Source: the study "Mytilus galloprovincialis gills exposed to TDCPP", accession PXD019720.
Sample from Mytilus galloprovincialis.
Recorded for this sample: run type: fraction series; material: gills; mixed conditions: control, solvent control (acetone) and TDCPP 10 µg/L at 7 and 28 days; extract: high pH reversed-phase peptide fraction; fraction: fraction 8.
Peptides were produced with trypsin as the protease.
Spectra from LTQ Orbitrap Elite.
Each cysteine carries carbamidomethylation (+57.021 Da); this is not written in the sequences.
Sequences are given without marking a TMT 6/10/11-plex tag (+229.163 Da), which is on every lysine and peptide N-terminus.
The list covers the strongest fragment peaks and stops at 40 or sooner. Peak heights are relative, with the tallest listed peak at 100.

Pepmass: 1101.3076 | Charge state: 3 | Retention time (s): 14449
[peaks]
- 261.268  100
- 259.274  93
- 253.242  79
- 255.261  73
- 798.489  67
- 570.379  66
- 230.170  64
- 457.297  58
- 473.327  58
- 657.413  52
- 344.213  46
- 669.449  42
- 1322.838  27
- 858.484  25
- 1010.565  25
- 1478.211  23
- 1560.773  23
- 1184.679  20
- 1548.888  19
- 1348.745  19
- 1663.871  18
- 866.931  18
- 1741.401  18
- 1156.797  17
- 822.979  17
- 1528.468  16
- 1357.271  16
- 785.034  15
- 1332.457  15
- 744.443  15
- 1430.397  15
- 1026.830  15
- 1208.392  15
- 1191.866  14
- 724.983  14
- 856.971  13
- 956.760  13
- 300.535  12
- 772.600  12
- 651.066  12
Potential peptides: {"NLLVEPDLIVDKFYNLVNSPSPK": "confident, 99%"}
Modified residues: only the fixed ones
Error: +2.0 ppm
Explained intensity: 42%
Backbone bonds with an ion: 11 of 22
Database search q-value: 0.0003
Neutral mass: 3300.901 Da
Peak annotations:
230.17,cleaved tag
344.21,b1
457.30,b2
473.33,y2
570.38,b3
657.41,y4
669.45,b4
744.44,y5
798.49,b5
858.48,y6
1010.57,b7
1184.68,y9